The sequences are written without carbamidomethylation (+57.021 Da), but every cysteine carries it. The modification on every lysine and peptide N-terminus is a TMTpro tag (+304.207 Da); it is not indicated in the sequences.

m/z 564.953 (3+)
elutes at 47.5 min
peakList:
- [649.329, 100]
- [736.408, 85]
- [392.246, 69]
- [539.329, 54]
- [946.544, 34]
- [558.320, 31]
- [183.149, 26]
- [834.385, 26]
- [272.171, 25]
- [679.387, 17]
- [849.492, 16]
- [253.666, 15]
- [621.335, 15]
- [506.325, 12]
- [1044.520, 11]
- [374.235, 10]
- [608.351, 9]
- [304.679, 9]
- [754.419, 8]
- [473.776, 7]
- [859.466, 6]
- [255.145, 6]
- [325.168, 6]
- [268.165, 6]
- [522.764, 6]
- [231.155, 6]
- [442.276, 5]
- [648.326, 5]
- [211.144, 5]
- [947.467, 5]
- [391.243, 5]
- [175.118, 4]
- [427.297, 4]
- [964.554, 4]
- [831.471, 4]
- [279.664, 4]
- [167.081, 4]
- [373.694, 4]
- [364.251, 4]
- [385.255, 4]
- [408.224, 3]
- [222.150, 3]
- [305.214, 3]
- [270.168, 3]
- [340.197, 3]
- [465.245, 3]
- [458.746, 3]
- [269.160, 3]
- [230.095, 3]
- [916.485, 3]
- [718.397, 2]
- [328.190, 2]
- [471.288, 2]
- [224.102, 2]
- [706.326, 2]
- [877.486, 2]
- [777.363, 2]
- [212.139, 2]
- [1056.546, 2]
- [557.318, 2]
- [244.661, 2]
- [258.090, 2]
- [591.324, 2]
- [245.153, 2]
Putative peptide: SPCPLGAS[Phospho]PGLPR (confidence 99%)
Modifications: phosphorylation on S8 | Elemental formula: C64[13C]7H119N18[15N]2O23PS | Calculated mass: 1691.8391 Da | Explained intensity: 79% | Backbone bonds with an ion: 11 of 12 | Protein match: Immunoglobulin superfamily DCC subclass member 4 (IGDCC4, Q8TDY8) | Taxon: Homo sapiens | Neutral mass: 1691.837 Da
Interpreted peaks:
175.118,y1
183.149,int PL-CO
211.144,int PL
230.095,int PC-CO
255.145,y2-NH3
258.090,int PC
268.165,int PLG
270.168,y5^2
272.171,y2
304.679,y6-H3PO4^2
305.214,tag ion
340.197,y7-H3PO4^2
364.251,a1
385.255,y3
392.246,b1
442.276,y4
471.288,b2-H2O
473.776,y10-H3PO4^2
522.764,y10^2
539.329,y5
608.351,y6-H3PO4
621.335,a3
649.329,b3
679.387,y7-H3PO4
706.326,y6
736.408,y8-H3PO4
777.363,y7
831.471,a5
834.385,y8
849.492,y9-H3PO4
859.466,b5
916.485,b6
946.544,y10-H3PO4
947.467,y9
1044.520,y10
1056.546,b8-H3PO4

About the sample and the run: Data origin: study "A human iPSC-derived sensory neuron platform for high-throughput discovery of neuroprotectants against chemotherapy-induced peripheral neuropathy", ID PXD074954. Taxonomy: Homo sapiens. Sample conditions: run type: fraction series; extract: Fe-NTA phosphopeptide enrichment; fraction: 18. The protease used was trypsin. MS/MS on Orbitrap Ascend, fragmentation by HCD.